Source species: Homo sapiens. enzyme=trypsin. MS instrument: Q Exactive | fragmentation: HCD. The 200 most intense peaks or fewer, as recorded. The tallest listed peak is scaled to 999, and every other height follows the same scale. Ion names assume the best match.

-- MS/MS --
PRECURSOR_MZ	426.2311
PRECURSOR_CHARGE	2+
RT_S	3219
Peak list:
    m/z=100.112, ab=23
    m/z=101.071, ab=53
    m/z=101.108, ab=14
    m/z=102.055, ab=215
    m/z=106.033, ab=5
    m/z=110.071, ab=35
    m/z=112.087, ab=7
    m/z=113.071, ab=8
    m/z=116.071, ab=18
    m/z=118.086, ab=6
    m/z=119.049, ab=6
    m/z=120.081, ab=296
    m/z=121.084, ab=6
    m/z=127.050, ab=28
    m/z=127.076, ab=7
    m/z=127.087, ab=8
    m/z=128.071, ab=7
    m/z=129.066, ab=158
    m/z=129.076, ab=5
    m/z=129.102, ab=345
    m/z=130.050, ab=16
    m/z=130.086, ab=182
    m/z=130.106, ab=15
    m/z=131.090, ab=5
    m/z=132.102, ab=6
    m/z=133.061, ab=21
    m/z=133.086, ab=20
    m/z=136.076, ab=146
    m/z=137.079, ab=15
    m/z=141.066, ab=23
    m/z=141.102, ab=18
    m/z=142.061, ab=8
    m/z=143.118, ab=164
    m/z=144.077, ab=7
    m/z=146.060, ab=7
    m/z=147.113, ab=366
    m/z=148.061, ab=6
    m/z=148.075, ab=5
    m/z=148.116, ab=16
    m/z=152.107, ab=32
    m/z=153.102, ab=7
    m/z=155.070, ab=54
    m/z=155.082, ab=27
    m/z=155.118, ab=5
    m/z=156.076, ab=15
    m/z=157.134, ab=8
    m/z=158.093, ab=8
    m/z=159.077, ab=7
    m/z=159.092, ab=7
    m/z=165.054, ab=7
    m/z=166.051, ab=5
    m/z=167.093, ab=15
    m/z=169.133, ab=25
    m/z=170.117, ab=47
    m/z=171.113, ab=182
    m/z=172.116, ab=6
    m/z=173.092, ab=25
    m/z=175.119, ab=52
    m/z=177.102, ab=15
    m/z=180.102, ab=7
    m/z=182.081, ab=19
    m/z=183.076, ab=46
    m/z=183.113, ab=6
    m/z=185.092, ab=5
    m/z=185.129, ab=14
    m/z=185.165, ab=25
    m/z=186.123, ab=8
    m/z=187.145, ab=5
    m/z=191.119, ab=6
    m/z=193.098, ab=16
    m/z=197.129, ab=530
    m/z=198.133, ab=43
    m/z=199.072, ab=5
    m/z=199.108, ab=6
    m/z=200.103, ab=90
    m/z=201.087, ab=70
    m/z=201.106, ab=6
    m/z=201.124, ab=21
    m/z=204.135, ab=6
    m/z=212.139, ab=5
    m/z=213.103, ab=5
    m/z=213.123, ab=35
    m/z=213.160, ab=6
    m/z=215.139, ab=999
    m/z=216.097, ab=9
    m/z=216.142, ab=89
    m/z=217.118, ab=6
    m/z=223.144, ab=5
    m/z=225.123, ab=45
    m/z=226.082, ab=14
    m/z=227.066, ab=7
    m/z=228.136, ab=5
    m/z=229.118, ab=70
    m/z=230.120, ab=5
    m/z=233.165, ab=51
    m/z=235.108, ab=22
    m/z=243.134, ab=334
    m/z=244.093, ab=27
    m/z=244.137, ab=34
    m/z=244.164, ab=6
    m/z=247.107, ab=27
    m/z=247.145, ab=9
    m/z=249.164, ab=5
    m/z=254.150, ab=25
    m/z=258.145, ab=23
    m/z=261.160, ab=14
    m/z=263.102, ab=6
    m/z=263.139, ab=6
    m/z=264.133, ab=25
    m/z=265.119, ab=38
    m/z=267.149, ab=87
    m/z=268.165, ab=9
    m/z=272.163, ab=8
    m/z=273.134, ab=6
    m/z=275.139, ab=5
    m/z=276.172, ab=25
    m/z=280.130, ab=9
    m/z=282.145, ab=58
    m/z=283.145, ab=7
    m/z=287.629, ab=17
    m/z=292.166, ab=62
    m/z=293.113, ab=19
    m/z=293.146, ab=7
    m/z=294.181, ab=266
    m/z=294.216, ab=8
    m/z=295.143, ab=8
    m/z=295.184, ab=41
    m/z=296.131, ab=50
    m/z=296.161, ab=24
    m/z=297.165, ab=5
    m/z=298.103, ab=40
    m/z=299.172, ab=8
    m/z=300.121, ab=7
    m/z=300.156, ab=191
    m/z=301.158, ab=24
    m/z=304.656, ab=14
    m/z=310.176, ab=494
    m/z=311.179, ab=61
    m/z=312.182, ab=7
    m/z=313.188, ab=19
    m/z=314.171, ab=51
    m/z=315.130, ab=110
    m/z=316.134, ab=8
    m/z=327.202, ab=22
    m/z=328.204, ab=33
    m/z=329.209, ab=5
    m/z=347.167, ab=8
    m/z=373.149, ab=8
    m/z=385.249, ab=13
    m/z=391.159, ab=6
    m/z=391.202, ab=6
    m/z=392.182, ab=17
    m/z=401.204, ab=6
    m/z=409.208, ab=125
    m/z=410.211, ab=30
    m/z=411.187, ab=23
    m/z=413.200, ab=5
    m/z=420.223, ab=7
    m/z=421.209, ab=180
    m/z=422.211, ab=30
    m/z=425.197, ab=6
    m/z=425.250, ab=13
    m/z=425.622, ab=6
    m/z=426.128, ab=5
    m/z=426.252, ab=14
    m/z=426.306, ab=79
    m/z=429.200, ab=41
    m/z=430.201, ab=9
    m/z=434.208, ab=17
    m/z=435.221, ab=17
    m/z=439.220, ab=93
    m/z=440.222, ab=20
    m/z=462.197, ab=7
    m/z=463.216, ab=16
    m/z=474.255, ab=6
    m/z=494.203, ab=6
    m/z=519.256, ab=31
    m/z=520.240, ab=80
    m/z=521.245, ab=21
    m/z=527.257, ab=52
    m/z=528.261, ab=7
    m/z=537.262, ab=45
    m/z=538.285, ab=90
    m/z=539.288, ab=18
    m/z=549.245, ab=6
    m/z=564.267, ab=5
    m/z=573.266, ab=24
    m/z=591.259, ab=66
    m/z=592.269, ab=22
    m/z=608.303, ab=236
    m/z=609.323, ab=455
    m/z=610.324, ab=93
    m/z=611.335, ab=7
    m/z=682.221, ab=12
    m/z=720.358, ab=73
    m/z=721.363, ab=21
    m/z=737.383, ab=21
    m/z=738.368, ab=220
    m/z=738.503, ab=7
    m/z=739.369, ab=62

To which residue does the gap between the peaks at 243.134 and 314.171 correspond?
Subtraction gives 71.037, which matches the residue mass of alanine (A) (71.037).

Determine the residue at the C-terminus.
K = lysine.

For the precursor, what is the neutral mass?
It is 850.448 Da, since (m/z − 1.00728) × 2 gives that value.

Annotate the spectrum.
147.113: y1 | 310.176: y2 | 439.220: y3 | 538.285: y4 | 609.323: y5 | 738.368: y6 | 243.134: b2 | 314.171: b3 | 129.102: y1-H2O | 130.086: y1-NH3 | 292.166: y2-H2O | 421.209: y3-H2O | 720.358: y6-H2O | 225.123: b2-H2O | 296.161: b3-H2O | 215.139: a2 | 143.118: internal AV-CO | 171.113: internal AV | 173.092: internal EA-CO | 183.076: internal EA-H2O | 201.087: internal EA | 201.124: internal VQ(deam)-CO | 229.118: internal VQ(deam) | 265.119: internal Q(deam)Y-CO | 282.145: internal EAV-H2O | 293.113: internal Q(deam)Y | 300.156: internal EAV | 392.182: internal VQ(deam)Y | 429.200: internal EAVQ(deam) | 463.216: internal AVQ(deam)Y | 101.108: Imm-K | 102.055: Imm-E | 136.076: Imm-Y | 130.106: y1-H2O iso1 | 131.090: y1-NH3 iso1 | 137.079: Imm-Y iso1 | 148.116: y1 iso1 | 172.116: internal AV iso1 | 216.142: a2 iso1 | 230.120: internal VQ(deam) iso1 | 244.137: b2 iso1 | 297.165: b3-H2O iso1 | 301.158: internal EAV iso1 | 311.179: y2 iso1 | 312.182: y2 iso2 | 422.211: y3-H2O iso1 | 430.201: internal EAVQ(deam) iso1 | 440.222: y3 iso1 | 539.288: y4 iso1 | 610.324: y5 iso1 | 721.363: y6-H2O iso1 | 739.369: y6 iso1

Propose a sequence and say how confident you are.
LEAVQ(deam)YK
Est. probability: 99%

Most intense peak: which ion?
You are looking at a2 at m/z 215.139, which corresponds to the first 2 residues (LE), charge 1+, minus CO.

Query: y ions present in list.
y1, y2, y3, y4, y5 and y6.

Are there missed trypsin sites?
Missed sites: 0.